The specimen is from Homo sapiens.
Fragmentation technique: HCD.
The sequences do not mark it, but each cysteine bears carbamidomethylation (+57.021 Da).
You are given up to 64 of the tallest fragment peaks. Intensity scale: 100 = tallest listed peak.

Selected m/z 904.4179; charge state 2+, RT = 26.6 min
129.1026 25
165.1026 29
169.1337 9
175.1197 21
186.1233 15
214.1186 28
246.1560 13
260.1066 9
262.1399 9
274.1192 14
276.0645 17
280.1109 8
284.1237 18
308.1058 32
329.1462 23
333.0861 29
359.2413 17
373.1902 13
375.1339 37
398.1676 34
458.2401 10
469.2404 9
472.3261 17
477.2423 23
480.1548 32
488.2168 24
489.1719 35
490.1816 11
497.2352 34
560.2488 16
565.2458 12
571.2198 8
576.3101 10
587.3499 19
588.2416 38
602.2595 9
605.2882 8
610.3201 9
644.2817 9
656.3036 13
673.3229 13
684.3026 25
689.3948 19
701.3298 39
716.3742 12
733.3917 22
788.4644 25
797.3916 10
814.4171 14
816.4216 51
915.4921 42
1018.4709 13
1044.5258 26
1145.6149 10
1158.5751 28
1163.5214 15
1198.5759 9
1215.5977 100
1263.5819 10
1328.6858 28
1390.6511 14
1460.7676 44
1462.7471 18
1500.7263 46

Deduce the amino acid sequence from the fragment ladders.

From precursor m/z 904.4179 and charge 2+, the neutral mass comes to 1806.821 Da.

For the y series, read from the C-terminus and start from water plus a proton (19.018):
y1 175.1197: +156.1019 = R
y2 246.1560: +71.0363 = A
y3 359.2413: +113.0853 = L/I
y4 472.3261: +113.0848 = L/I
y5 587.3499: +115.0238 = D
y7 816.4216: +229.0717 = a gap (could be D + N, in either order)
y8 915.4921: +99.0705 = V
y9 1044.5258: +129.0337 = E
y10 1158.5751: +114.0493 = N
y11 1215.5977: +57.0226 = G
y12 1328.6858: +113.0881 = L/I
y14 1500.7263: +172.0405 = a gap (could be D + G, in either order)
Gap from the last y ion to MH+: 307.10 = a gap (could be C(+57.02) + F, in either order)

b ladder, read from the N-terminal end, beginning with a proton (1.007):
b2 308.1058: +307.0985 = a gap (could be C(+57.02) + F, in either order)
b4 480.1548: +172.0490 = a gap (could be D + G, in either order)

From these steps alone: <gap 307.0985><gap 172.0490>LGNEV<gap 229.0717>DLLAR. I and L are not distinguished.

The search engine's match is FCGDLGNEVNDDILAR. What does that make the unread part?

307.0985 Da is FC[+57.0215], whose residues add up to 307.099.
172.0490 Da is GD, whose residues add up to 172.048.
229.0717 Da is ND, whose residues add up to 229.070.
The whole peptide comes to 1806.821 Da, against 1806.821 measured.

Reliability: secure, 99%
Interpreted peaks: 175.1197 y1; 246.1560 y2; 359.2413 y3; 472.3261 y4; 587.3499 y5; 816.4216 y7; 915.4921 y8; 1044.5258 y9; 1158.5751 y10; 1215.5977 y11; 1328.6858 y12; 1500.7263 y14; 308.1058 b2; 480.1548 b4; 1198.5759 y11-17; 280.1109 a2; 329.1462 int. VND; 333.0861 int. CGD